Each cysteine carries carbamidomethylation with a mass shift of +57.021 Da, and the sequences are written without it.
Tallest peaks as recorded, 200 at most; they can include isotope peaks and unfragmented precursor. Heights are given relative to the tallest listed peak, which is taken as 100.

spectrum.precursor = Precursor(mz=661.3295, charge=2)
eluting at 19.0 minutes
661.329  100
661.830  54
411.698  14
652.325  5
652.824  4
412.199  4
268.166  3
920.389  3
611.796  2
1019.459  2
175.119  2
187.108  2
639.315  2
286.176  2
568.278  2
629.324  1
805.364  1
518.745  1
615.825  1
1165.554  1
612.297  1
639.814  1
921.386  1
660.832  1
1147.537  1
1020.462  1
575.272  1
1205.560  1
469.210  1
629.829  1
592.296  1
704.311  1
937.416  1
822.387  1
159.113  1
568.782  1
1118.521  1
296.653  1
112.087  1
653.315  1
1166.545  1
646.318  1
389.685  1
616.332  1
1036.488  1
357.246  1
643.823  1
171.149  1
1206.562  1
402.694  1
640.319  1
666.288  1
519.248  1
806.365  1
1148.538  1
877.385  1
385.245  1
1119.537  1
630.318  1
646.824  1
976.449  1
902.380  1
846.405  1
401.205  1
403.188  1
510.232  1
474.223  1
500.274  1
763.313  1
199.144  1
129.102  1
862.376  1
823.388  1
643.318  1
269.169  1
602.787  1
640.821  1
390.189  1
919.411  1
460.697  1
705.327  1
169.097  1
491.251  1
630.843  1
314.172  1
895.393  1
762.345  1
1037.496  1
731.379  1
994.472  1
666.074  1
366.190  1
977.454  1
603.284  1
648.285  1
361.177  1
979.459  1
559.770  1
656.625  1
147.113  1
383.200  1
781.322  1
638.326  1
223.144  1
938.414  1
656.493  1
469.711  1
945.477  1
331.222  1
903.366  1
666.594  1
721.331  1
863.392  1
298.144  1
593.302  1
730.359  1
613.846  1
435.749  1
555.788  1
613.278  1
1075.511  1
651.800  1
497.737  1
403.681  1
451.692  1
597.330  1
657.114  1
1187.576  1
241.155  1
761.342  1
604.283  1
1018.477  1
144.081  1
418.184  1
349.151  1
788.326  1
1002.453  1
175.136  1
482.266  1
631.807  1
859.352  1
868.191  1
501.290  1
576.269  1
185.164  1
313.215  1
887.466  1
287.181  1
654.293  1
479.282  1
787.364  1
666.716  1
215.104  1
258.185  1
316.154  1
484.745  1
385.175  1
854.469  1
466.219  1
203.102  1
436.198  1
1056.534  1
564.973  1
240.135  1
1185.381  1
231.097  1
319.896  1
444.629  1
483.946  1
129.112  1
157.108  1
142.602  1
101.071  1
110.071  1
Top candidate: VSVVDTETCRR (confidence 99%)
PTMs: only the fixed ones; Molecular formula: C52H92N18O20S; Mass error: -0.9 ppm; Bond coverage: 10 of 10; Precursor neutral mass: 1320.644 Da; Residues the ladder does not order: none
Identified fragments: 661.329 = precursor^2+, 661.830 = precursor^2+ 13C, 411.698 = y6^2+, 652.325 = precursor-18^2+, 652.824 = precursor-18^2+ 13C, 412.199 = y6^2+ 13C, 268.166 = b3-18, 920.389 = y7-17, 611.796 = y10^2+, 1019.459 = y8-17, 175.119 = y1, 187.108 = b2, 286.176 = b3, 568.278 = y9^2+, 805.364 = y6-17, 518.745 = y8^2+, 612.297 = y10^2+ 13C, 921.386 = y7-17 13C, 1147.537 = b10, 1020.462 = y8-17 13C, 575.272 = y4-17, 1205.560 = y10-17, 469.210 = y7^2+, 592.296 = y4, 704.311 = y5-17, 937.416 = y7, 822.387 = y6, 159.113 = a2, 568.782 = y9^2+ 13C, 1118.521 = y9-17, 112.087 = imm. R-17, 1036.488 = y8, 171.149 = int. VV-28, 1206.562 = y10-17 13C, 402.694 = y6-18^2+, 519.248 = y8^2+ 13C, 806.365 = y6-17 13C, 1148.538 = b10 13C, 385.245 = b4, 401.205 = int. SVVD, 403.188 = y6-17^2+, 510.232 = y8-17^2+, 474.223 = y3-17, 500.274 = b5, 199.144 = int. VV, 823.388 = y6 13C, 269.169 = b3-18 13C, 602.787 = y10-18^2+, 919.411 = y7-18, 460.697 = y7-17^2+, 169.097 = b2-18, 491.251 = y3, 314.172 = int. VVD, 1037.496 = y8 13C, 603.284 = y10-18^2+ 13C, 361.177 = y5^2+, 559.770 = y9-17^2+, 938.414 = y7 13C, 469.711 = y7^2+ 13C, 331.222 = y2, 721.331 = y5, 593.302 = y4 13C, 730.359 = b7, 1018.477 = y8-18, 418.184 = int. TCR, 482.266 = b5-18, 287.181 = b3 13C, 215.104 = int. VD, 258.185 = a3, 203.102 = int. TE-28, 231.097 = int. TE, 129.112 = imm. R, 157.108 = y1-18

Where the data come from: Recorded for this sample: run type: standard. Fragmentation mode: HCD. Material: synthetic peptides.